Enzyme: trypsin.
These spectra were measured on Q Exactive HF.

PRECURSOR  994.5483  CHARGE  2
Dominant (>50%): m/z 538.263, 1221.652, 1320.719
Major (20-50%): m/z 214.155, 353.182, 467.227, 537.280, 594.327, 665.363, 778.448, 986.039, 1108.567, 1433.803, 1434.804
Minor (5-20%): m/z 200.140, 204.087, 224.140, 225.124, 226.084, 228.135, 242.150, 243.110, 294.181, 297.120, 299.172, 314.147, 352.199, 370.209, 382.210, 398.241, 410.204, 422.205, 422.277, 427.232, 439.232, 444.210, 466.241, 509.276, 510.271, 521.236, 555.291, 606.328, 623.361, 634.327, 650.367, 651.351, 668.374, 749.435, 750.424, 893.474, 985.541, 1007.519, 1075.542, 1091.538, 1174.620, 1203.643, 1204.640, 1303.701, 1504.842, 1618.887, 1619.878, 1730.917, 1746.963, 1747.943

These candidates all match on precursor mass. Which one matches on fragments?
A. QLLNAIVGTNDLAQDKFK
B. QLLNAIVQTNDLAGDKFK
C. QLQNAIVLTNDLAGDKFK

Answer: C (QLQNAIVLTNDLAGDKFK). b and y ions matched to peaks: 5 for A, 10 for B and 17 for C.

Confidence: confident, 99%
Interpreted peaks:
* 214.155 = a2
* 224.140 = b2-H2O
* 225.124 = b2-NH3
* 242.150 = b2
* 243.110 = internal QN
* 294.181 = y2
* 299.172 = internal NAI
* 314.147 = internal QNA
* 352.199 = b3-H2O
* 353.182 = b3-NH3
* 370.209 = b3
* 398.241 = internal NAIV
* 422.277 = y3
* 427.232 = internal LQNA
* 444.210 = internal LTND
* 466.241 = b4-H2O
* 467.227 = b4-NH3
* 537.280 = b5-H2O
* 538.263 = b5-NH3
* 555.291 = b5
* 594.327 = y5
* 650.367 = b6-H2O
* 651.351 = b6-NH3
* 665.363 = y6
* 668.374 = b6
* 749.435 = b7-H2O
* 778.448 = y7
* 893.474 = y8
* 985.541 = parent-H2O²⁺
* 986.039 = parent-NH3²⁺
* 1007.519 = y9
* 1091.538 = y10-NH3
* 1108.567 = y10
* 1203.643 = y11-H2O
* 1204.640 = y11-H2O M+1
* 1221.652 = y11
* 1303.701 = y12-NH3
* 1320.719 = y12
* 1433.803 = y13
* 1434.804 = y13 M+1
* 1504.842 = y14
* 1618.887 = y15
* 1619.878 = y15 M+1